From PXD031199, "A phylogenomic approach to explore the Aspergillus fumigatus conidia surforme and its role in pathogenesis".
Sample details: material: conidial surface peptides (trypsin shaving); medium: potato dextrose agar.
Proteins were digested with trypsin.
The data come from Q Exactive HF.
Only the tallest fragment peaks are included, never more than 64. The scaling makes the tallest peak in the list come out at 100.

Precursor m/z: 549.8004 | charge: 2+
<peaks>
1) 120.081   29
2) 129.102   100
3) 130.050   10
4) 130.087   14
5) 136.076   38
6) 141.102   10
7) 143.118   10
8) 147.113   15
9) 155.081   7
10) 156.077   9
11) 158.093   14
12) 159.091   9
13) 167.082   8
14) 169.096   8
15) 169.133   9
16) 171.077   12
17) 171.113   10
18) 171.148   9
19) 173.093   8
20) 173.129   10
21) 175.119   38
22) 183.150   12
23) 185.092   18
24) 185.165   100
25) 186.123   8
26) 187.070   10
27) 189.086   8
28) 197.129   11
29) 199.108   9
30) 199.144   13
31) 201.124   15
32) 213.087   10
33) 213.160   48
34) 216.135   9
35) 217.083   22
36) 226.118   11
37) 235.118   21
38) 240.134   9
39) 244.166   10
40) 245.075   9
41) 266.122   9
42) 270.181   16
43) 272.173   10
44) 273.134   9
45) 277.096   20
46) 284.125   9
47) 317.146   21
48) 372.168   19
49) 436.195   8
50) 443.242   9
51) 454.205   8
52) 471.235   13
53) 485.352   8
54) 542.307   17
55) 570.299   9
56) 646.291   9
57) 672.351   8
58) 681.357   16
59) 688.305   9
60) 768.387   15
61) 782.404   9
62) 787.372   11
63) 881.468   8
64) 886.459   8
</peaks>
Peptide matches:
- VIVVAYHPSN - moderate
Measured neutral mass: 1097.586 Da
Peak identities:
y3+: 317.146
y4+: 454.205
y6+: 688.305
y7+: 787.372
b2+: 213.160
y4-H2O+: 436.195
a2+: 185.165
internal VVA: 270.181
internal AYH: 372.168
internal VAYH: 471.235
Imm-Y: 136.076